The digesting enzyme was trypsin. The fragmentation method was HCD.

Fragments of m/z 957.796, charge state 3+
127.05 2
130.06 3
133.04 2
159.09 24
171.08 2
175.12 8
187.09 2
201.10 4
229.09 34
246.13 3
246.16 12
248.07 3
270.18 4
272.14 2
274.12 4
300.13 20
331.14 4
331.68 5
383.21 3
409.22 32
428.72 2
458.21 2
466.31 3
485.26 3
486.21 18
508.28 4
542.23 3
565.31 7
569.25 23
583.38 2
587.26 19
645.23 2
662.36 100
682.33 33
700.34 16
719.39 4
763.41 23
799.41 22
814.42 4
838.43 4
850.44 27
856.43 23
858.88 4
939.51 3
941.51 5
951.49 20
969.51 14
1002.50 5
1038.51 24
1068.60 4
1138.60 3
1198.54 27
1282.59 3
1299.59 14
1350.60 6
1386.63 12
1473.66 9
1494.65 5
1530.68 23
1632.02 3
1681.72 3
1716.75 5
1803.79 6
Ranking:
  (cam)-NGAWTLVGIVSWGSSTC(cam)STSTPGVYAR 75%
Assignments: y1 at 175.12, y2 at 246.16, y3 at 409.22, y4 at 508.28, y5 at 565.31, y6 at 662.36, y6++ at 331.68, y7 at 763.41, y8 at 850.44, y9 at 951.49, y10 at 1038.51, y11 at 1198.54, y12 at 1299.59, y13 at 1386.63, y14 at 1473.66, y15 at 1530.68, y16 at 1716.75, y16++ at 858.88, y17 at 1803.79, b2 at 229.09, b3 at 300.13, b4 at 486.21, b5 at 587.26, b6 at 700.34, b7 at 799.41, b8 at 856.43, b9 at 969.51, b5-H2O at 569.25, b6-H2O at 682.33, b8-H2O at 838.43, b11-NH3 at 1138.60, a2 at 201.10, a3 at 272.14, a4 at 458.21, int. SW-CO at 246.13, int. C(cam)S at 248.07, int. LVG at 270.18, int. SW at 274.12, int. SWG at 331.14, Imm-C(cam) at 133.04, Imm-W at 159.09